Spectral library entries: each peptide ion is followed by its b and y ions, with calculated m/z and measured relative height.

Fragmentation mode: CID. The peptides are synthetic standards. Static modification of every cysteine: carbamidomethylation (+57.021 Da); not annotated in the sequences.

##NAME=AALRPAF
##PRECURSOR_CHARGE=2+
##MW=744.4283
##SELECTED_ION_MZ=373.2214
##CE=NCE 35
|mass|intensity|Ion|
|:-:|:-:|:-:|
|674.398|6|y6|
|603.361|100|y5|
|580.357|26|b6|
|509.319|1|b5|
|490.277|20|y4|
|412.267|26|b4|
|337.703|6|y6++|
|334.176|22|y3|
|302.184|11|y5++|
|290.682|5|b6++|
|256.166|8|b3|
|166.086|28|y1|
|143.081|27|b2|
//

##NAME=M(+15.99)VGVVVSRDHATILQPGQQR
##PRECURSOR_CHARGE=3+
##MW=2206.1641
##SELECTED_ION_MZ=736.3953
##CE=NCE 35
|mass|intensity|Ion|
|:-:|:-:|:-:|
|1111.622|6|y10|
|1096.557|4|b10|
|1040.585|16|y9|
|1030.572|13|y19++|
|1017.033|10|b19++|
|981.037|42|y18++|
|959.498|9|b9|
|952.527|13|y17++|
|939.537|15|y8|
|902.992|51|y16++|
|888.975|3|b17++|
|860.464|3|b16++|
|853.458|18|y15++|
|844.471|9|b8|
|826.453|33|y7|
|811.938|100|b15++|
|803.924|12|y14++|
|760.408|4|y13++|
|747.909|24|b14++|
|713.369|33|y6|
|691.366|37|b13++|
|688.370|15|b7|
|682.357|45|y12++|
|634.824|37|b12++|
|624.844|3|y11++|
|601.338|4|b6|
|585.310|81|y5|
|584.301|19|b11++|
|548.782|7|b10++|
|520.796|1|y9++|
|502.269|4|b5|
|488.258|4|y4|
|470.272|1|y8++|
|431.236|1|y3|
|403.201|9|b4|
|304.133|4|b3|
|247.111|4|b2|
//

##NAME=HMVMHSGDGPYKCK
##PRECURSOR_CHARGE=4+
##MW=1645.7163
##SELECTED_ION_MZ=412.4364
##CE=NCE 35
|mass|intensity|Ion|
|:-:|:-:|:-:|
|640.282|3|y11++|
|598.302|9|y4|
|574.761|9|y10++|
|506.232|67|y9++|
|503.893|15|y13+++|
|500.878|27|b13+++|
|499.216|21|b4|
|476.692|27|b9++|
|462.716|12|y8++|
|460.213|9|y12+++|
|448.181|64|b8++|
|435.238|9|y3|
|427.190|12|y11+++|
|390.668|9|b7++|
|383.510|12|y10+++|
|376.692|100|y6++|
|368.175|12|b3|
|362.157|9|b6++|
|350.481|6|b10+++|
|348.181|6|y5++|
|318.641|18|b5++|
|307.143|9|y2|
|269.107|12|b2|
|251.464|18|y6+++|
//